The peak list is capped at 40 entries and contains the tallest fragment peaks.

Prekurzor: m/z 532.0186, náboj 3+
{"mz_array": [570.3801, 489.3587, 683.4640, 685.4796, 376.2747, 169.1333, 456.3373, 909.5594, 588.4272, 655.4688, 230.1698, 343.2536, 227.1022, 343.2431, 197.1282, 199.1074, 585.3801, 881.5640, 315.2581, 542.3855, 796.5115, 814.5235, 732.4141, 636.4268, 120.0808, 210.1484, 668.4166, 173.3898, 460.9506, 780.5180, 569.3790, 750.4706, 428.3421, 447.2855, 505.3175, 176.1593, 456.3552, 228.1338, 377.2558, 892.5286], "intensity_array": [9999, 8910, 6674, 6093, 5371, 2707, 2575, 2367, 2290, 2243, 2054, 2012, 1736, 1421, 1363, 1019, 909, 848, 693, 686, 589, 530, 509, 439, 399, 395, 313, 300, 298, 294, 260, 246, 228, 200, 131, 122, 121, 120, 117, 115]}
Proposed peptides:
* (tmt)-LLNLPEPVIK(tmt) (prob. 99%)
Molecular formula: C70[13C]8H134N14[15N]2O18 | Error: +4.3 ppm | Explained intensity: 93% | Bond coverage: 9 of 9 | Taxon: Drosophila melanogaster | Measured neutral mass: 1593.034 Da | Order not shown by the fragments: none
Marked peaks: 376.2747 is y1, 489.3587 is y2, 588.4272 is y3, 685.4796 is y4, 343.2431 is y4^2+, 814.5235 is y5, 343.2536 is b1, 456.3373 is b2, 570.3801 is b3, 683.4640 is b4, 780.5180 is b5, 909.5594 is b6, 796.5115 is y5-H2O, 447.2855 is y6-H2O^2+, 892.5286 is b6-NH3, 315.2581 is a1, 428.3421 is a2, 542.3855 is a3, 655.4688 is a4, 881.5640 is a6, 169.1333 is internal-PV-CO, 197.1282 is internal-PV, 199.1074 is internal-PE-CO, 227.1022 is internal-PE, 228.1338 is internal-LN, 230.1698 is whole tag

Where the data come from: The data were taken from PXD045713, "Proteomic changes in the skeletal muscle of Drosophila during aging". Species of origin: Drosophila melanogaster. Recorded for this sample: run type: fraction series; strain: w1118; material: thorax (skeletal muscle), male; mixed conditions: age 1 week and 8 weeks; fraction: 10. The proteins were cleaved with trypsin. Spectra were recorded on Orbitrap Fusion using HCD fragmentation.